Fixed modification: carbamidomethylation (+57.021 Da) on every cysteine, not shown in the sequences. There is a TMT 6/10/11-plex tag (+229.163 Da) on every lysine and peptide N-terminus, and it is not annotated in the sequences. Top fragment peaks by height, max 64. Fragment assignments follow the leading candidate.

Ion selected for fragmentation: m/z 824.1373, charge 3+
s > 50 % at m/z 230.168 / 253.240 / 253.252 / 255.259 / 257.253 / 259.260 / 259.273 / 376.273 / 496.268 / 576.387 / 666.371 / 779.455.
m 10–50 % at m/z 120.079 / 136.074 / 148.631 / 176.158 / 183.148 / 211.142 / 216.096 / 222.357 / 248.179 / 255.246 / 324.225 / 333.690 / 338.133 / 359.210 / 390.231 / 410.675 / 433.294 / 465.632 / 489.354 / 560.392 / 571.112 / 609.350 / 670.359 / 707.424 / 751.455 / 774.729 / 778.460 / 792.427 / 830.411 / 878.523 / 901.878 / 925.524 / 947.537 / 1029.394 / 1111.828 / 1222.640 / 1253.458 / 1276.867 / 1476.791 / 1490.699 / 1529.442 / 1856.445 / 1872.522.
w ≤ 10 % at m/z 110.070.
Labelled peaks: 110.070 -> imm. H | 120.079 -> imm. F | 230.168 -> intact tag | 324.225 -> PIL internal | 333.690 -> b4^2+ | 359.210 -> b1 | 376.273 -> y1 | 390.231 -> b5^2+ | 489.354 -> y2 | 496.268 -> b2 | 576.387 -> y3 | 609.350 -> b3 | 666.371 -> b4 | 707.424 -> y4 | 751.455 -> a5 | 778.460 -> y5 | 779.455 -> b5 | 878.523 -> b6 | 925.524 -> y6 | 947.537 -> b7-H2O
Interpretation: EHIGIVSQEPILFAMSIK - 0.99
Calculated monoisotopic mass: 2469.4071 Da; Error: -6.9 ppm; Matched intensity: 43%; Bonds covered: 12 of 17; Precursor neutral mass: 2469.390 Da

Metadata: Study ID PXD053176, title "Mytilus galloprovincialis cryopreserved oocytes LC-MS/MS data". Sample organism: Mytilus galloprovincialis. Digestion protease: trypsin. These spectra were measured on LTQ Orbitrap Elite.